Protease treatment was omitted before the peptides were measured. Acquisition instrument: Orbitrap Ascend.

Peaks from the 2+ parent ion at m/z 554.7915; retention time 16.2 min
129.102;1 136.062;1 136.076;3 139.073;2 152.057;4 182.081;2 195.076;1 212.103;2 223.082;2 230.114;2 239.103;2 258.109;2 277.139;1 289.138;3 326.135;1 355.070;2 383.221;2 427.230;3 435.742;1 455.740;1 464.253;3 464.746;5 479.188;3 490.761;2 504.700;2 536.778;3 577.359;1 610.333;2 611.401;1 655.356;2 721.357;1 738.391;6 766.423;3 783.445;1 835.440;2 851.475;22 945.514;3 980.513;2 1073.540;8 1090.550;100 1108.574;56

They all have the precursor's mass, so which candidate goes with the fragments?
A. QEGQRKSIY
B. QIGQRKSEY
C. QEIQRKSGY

Option: C; peptide: QEIQRKSGY.

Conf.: 0.99
Fragment ions: {"imm(Y)": 136.08, "y1+": 182.08, "a2+": 230.11, "y2+": 239.10, "b2+": 258.11, "y3+": 326.14, "b6-H2O++": 383.22, "b7-NH3++": 427.23, "b7++": 435.74, "b8-NH3++": 455.74, "b8++": 464.25, "y8++": 490.76, "y5+": 610.33, "b5+": 655.36, "y6-NH3+": 721.36, "y6+": 738.39, "b6-NH3+": 766.42, "b6+": 783.45, "y7+": 851.48, "y8+": 980.51, "prec+": 1108.57}